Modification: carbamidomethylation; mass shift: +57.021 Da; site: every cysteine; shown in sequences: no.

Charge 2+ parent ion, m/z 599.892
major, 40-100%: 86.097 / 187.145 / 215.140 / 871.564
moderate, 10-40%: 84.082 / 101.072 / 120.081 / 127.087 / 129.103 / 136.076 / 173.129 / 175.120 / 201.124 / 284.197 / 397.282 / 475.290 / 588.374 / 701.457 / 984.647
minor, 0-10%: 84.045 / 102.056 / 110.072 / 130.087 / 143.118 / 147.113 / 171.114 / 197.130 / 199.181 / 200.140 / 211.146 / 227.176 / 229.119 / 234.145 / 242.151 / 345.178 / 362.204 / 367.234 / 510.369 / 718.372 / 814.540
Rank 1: TLIGLLLLQSK, secure
PTMs: none
Elemental formula: C56H103N13O15
Bond coverage: 9 of 10
Taxon: Enterobacter cloacae
Measured neutral mass: 1197.769 Da
Assigned peaks:
| m/z | ion |
|---|---|
| 86.097 | imm. L/I |
| 187.145 | a2 |
| 215.140 | b2 |
| 871.564 | y8 |
| 984.647 | y9 |
| 701.457 | y6 |
| 475.290 | y4 |
| 588.374 | y5 |
| 129.103 | y1-18 |
| 284.197 | internal LIG |
| 101.072 | imm. Q |
| 84.082 | imm. K-17 |
| 397.282 | internal LIGL |
| 197.130 | b2-18 |
| 147.113 | y1 |
| 84.045 | imm. Q-17 |
| 362.204 | y3 |
| 814.540 | y7 |
| 234.145 | y2 |
| 171.114 | internal IG |
| 199.181 | internal LI-28 |
| 345.178 | y3-17 |
| 227.176 | internal LI |
| 143.118 | internal IG-28 |
| 130.087 | y1-17 |
| 242.151 | internal LQ |
| 367.234 | b4-18 |

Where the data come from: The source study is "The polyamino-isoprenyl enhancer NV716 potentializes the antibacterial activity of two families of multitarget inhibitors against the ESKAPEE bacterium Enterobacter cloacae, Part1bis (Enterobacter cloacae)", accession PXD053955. Organism of origin: Enterobacter cloacae. The sample was digested using trypsin. Source instrument: Q Exactive Plus. The peak lists were processed by MaxQuant, which moves fragments of known charge to their 1+ m/z.